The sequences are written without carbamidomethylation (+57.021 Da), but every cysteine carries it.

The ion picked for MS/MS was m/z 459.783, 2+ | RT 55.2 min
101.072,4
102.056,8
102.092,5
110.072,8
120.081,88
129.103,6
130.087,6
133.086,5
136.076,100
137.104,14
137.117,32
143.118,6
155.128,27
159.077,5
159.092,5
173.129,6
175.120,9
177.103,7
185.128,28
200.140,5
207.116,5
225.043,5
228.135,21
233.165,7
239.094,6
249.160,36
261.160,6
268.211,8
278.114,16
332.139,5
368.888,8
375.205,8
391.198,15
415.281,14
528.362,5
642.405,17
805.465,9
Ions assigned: Imm-F (120.081), Imm-Y (136.076), y1-H2O+ (137.117), y1+ (155.128), internal-NL-CO (200.140), internal-NL (228.135), internal-LF-CO (233.165), a2+ (249.160), internal-LF (261.160), y2+ (268.211), internal-YN (278.114), internal-NLF (375.205), b3+ (391.198), y3+ (415.281), y4+ (528.362), y5+ (642.405), y6+ (805.465)
Top hit: LYNLFLK[+8.0142] (prob. 99%)
Monoisotopic mass: 917.5466 Da
Intensity explained: 73%
Bonds covered: 6 of 6
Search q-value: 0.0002
Protein: Succinate--CoA ligase [GDP-forming] subunit beta, mitochondrial (SUCLG2, Q96I99)
Neutral mass: 917.551 Da

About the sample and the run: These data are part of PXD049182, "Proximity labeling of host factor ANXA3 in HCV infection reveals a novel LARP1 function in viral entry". Sample details: organism: Homo sapiens; hepatitis C virus; strain: Huh7.5; material: cell lysate streptavidin pull-down; extract: biotinylated proteins, streptavidin enrichment, in-gel trypsin digest. Protease: trypsin. Acquired on Q Exactive with HCD.